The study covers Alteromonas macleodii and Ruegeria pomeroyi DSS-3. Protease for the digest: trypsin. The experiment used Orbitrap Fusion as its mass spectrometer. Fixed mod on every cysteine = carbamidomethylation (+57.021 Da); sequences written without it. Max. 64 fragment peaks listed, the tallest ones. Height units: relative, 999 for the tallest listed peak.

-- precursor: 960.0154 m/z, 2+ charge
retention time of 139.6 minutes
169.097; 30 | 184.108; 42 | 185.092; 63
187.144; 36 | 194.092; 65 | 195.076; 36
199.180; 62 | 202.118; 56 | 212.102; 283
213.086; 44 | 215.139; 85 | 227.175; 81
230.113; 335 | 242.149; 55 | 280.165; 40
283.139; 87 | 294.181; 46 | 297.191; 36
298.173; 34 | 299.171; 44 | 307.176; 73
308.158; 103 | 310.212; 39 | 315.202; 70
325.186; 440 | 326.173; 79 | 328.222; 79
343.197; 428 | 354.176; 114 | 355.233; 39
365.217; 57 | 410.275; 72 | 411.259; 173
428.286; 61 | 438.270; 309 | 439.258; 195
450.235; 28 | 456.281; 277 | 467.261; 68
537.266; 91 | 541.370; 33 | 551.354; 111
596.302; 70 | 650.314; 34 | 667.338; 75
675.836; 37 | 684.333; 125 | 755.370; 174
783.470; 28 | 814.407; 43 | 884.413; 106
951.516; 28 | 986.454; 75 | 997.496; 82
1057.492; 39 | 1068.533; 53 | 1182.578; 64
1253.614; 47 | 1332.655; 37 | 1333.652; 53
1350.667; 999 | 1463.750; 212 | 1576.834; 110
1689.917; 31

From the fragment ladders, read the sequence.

Taking the precursor at m/z 960.0154 with its charge of 2+, we get a neutral mass of 1918.016 Da.

y ions: C-terminus first, starting mass water plus a proton (19.018):
y2 294.181: +275.163 = a gap that fits F + K (order open)
y3 365.217: +71.036 = A
y5 537.266: +172.049 = a gap that fits D + G (order open)
y6 684.333: +147.067 = F
y7 755.370: +71.037 = A
y8 884.413: +129.043 = E
y9 997.496: +113.083 = L/I
y10 1068.533: +71.037 = A
y11 1182.578: +114.045 = N
y12 1253.614: +71.036 = A
y13 1350.667: +97.053 = P
y14 1463.750: +113.083 = L/I
y15 1576.834: +113.084 = L/I
y16 1689.917: +113.083 = L/I
Delta (MH+ - last y): 229.11 = a gap that fits Q + T (order open)

b series from the N-terminal end, starting value H+ (1.007):
b2 230.113: +229.106 = a gap that fits Q + T (order open)
b3 343.197: +113.084 = L/I
b4 456.281: +113.084 = L/I

These steps get as far as [229.106 Da]LLLPANALEAF[172.049 Da]A[275.163 Da], leaving the gaps open. L = Leu or Ile.

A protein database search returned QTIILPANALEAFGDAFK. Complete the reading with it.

229.106 = QT (calculated 229.106)
172.049 = GD (calculated 172.048)
275.163 = FK (calculated 275.163)
Total: 1918.020 Da calculated, 1918.016 Da from the precursor.

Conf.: 99%
Fragment matches:
169.097 int PA
187.144 int TI-CO
199.180 int II-CO
202.118 a(2)
212.102 b(2)-H2O
213.086 b(2)-NH3
215.139 int TI
227.175 int II
230.113 b(2)
283.139 int PAN
294.181 y(2)
299.171 int NAL
310.212 int TII-H2O
315.202 a(3)
325.186 b(3)-H2O
326.173 b(3)-NH3
328.222 int TII
343.197 b(3)
354.176 int PANA
365.217 y(3)
428.286 a(4)
438.270 b(4)-H2O
439.258 b(4)-NH3
456.281 b(4)
467.261 int PANAL
537.266 y(5)
551.354 b(5)-H2O
596.302 int PANALE
675.836 y(13)++
684.333 y(6)
755.370 y(7)
884.413 y(8)
997.496 y(9)
1068.533 y(10)
1182.578 y(11)
1253.614 y(12)
1332.655 y(13)-H2O
1333.652 y(13)-H2O 13C
1350.667 y(13)
1463.750 y(14)
1576.834 y(15)
1689.917 y(16)